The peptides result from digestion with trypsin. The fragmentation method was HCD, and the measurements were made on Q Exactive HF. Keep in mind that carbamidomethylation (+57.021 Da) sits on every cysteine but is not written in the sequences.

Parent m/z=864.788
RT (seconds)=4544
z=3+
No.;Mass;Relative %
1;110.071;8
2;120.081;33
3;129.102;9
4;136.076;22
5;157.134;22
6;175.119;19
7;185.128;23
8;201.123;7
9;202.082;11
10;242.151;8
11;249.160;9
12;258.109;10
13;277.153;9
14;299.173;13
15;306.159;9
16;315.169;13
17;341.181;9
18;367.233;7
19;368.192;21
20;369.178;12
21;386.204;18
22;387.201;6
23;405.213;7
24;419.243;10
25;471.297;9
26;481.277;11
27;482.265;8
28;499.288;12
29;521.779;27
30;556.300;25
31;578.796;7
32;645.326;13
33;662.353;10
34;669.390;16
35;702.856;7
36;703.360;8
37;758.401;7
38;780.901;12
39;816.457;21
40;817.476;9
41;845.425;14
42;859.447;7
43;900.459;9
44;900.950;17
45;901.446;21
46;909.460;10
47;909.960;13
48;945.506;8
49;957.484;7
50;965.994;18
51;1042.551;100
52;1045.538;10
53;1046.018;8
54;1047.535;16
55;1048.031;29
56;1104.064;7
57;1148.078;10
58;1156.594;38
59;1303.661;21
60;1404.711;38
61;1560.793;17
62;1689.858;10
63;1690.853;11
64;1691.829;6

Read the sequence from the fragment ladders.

Precursor m/z = 864.788, charge = 3+, neutral mass = 2591.342 Da.

The y-ion series, read from the C-terminus, with a start of 19.018 (water plus a proton):
y1 175.119: +156.101 = R
y2 306.159: +131.040 = M
y3 419.243: +113.084 = L/I
y4 556.300: +137.057 = H
y5 669.390: +113.090 = L/I
y6 816.457: +147.067 = F
y7 945.506: +129.049 = E
y8 1042.551: +97.045 = P
y9 1156.594: +114.043 = N
y10 1303.661: +147.067 = F
y11 1404.711: +101.050 = T
y? 1560.793: +156.082 = a gap, perhaps R, or G + V
Between the last y ion and the whole peptide (MH+): 1031.56 = unidentified residues

Reading from the N-terminal end, the b series starts at a proton (1.007):
b2 185.128: +184.121 = a gap, perhaps A + L/I
b3 299.173: +114.045 = N
b4 386.204: +87.031 = S
b5 499.288: +113.084 = L/I
b6 662.353: +163.065 = Y

From b 662.353, y 1560.793 and the neutral mass: 370.21 = unidentified residues

Reading, N- to C-terminus: <gap 184.121>NSLY<gap 370.21><gap 156.082>TFNPEFLHLMR (unresolved stretches are given as masses). Any L could be I.

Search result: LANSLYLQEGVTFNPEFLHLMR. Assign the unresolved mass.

- LA: calculated 184.121, observed 184.121
- LQE: calculated 370.185, observed 370.21
- GV: calculated 156.090, observed 156.082
Calculated mass 2591.321 Da; observed 2591.342 Da.

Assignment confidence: 0.90
Assigned peaks: 110.071 is H immonium; 120.081 is F immonium; 136.076 is Y immonium; 157.134 is a2; 175.119 is y1; 185.128 is b2; 201.123 is int. SL; 202.082 is int. NS; 242.151 is int. LQ; 249.160 is int. LY-28; 258.109 is int. QE; 277.153 is int. LY; 299.173 is b3; 306.159 is y2; 315.169 is int. NSL; 368.192 is b4-18; 369.178 is b4-17; 386.204 is b4; 405.213 is int. YLQ; 419.243 is y3; 481.277 is b5-18; 482.265 is b5-17; 499.288 is b5; 521.779 is y8^2; 556.300 is y4; 578.796 is y9^2; 645.326 is b6-17; 662.353 is b6; 669.390 is y5; 702.856 is y11^2; 703.360 is y11^2 M+1; 758.401 is b7-17; 780.901 is y13^2; 816.457 is y6; 845.425 is y14^2; 900.459 is y15-18^2; 900.950 is y15-17^2; 901.446 is y15-17^2 M+1; 909.460 is y15^2; 909.960 is y15^2 M+1; 945.506 is y7; 957.484 is y16-17^2; 965.994 is y16^2; 1042.551 is y8; 1047.535 is y17^2; 1048.031 is y17^2 M+1; 1104.064 is y18^2; 1156.594 is y9; 1303.661 is y10; 1404.711 is y11; 1560.793 is y13; 1689.858 is y14; 1690.853 is y14 M+1